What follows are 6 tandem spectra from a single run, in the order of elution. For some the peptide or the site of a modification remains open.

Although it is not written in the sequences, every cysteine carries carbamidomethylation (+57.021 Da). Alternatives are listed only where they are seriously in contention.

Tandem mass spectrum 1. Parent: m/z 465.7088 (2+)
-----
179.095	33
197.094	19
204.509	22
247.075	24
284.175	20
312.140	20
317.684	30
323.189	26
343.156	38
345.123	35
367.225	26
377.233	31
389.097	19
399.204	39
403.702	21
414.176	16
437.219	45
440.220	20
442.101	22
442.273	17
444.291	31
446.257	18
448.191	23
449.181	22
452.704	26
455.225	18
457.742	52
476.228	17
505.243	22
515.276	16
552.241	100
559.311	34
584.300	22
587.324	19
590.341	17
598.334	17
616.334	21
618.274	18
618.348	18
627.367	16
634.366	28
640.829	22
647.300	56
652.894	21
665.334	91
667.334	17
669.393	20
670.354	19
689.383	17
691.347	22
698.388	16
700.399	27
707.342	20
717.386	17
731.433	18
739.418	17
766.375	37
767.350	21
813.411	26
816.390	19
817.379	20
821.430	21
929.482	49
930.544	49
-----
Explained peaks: no assignments
Leading candidate: unassigned

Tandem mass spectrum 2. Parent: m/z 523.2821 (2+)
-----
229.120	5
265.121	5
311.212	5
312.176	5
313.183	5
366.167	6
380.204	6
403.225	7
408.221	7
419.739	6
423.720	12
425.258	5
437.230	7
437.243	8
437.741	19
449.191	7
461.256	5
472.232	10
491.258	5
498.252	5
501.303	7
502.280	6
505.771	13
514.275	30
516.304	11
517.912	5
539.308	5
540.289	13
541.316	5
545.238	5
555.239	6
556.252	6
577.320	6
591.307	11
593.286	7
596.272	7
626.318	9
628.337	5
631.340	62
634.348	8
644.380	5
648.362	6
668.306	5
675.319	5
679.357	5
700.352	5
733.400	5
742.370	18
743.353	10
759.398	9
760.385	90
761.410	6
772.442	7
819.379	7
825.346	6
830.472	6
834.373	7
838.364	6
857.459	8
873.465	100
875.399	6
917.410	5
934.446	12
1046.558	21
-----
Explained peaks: {"403.225": "y3", "516.304": "y4", "631.340": "y5", "760.385": "y6", "873.465": "y7", "437.243": "y7^2", "742.370": "y6-H2O", "743.353": "y6-NH3", "514.275": "precursor-H2O^2", "229.120": "internal DL"}
Leading candidate: ATLEDLDLR - 85%; or something unlisted - 15%
Precursor error: +4.3 ppm

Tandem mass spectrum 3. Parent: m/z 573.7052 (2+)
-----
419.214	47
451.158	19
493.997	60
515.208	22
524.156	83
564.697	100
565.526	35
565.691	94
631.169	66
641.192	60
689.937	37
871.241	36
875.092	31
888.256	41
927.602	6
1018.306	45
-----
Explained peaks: no assignments
Leading candidate: no confident match

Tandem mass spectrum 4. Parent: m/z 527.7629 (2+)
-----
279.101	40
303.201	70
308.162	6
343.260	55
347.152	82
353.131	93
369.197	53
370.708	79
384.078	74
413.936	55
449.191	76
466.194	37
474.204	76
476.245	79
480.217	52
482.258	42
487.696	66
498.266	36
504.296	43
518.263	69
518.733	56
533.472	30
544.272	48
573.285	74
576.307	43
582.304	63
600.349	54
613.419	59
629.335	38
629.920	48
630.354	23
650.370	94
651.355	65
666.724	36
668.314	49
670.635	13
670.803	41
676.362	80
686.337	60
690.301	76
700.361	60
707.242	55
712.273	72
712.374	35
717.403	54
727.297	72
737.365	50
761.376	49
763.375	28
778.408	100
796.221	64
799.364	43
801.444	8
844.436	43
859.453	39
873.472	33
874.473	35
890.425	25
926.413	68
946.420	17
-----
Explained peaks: no assignments
Leading candidate: unassigned

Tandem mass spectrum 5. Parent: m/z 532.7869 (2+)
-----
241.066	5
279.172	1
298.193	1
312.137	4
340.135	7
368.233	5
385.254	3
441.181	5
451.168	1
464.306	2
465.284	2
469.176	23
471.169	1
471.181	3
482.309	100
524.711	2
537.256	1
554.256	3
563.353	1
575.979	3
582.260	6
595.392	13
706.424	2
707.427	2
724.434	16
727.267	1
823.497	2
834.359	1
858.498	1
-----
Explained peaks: no assignments
Leading candidate: unassigned

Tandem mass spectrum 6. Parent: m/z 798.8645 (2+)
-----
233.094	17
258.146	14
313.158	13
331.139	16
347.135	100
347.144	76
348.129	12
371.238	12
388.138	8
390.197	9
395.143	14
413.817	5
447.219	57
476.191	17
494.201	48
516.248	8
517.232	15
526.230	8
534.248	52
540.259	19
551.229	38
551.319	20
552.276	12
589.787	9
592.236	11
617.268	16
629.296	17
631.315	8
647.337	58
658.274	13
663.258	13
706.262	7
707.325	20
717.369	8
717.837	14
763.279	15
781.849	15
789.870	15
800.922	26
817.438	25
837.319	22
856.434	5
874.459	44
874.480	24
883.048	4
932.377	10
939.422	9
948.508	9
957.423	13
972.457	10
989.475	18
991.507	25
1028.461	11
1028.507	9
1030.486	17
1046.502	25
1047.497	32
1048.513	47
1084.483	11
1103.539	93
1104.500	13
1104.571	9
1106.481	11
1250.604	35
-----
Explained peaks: no assignments
Leading candidate: no peptide assigned

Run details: Organism: Arabidopsis thaliana. The study tests whether a human PCNA nanobody-based chromobody can track the two Arabidopsis PCNA isoforms, and whether AtPCNA1 and AtPCNA2 form a complex. Flower buds from plants expressing PCNA1-TagRFP and from wild-type Col-0 controls were cross-linked and immunoprecipitated with RFP-Trap beads, and the co-purified proteins were identified by mass spectrometry. Buds cross-linked with formaldehyde, nuclear extract sonicated, RFP-Trap magnetic agarose immunoprecipitation, Laemmli elution, methanol precipitation, DTT/iodoacetamide, trypsin digestion; nanoElute 2 with Aurora 25 cm C18 column, 70-min gradient, timsTOF Pro 2 DDA. Conditions of this sample: material: flower buds; treatment: pull-down with RFP-Trap; extract: formaldehyde cross-linked RFP-Trap immunoprecipitate. Proteolysis: trypsin. Spectra from timsTOF Pro 2.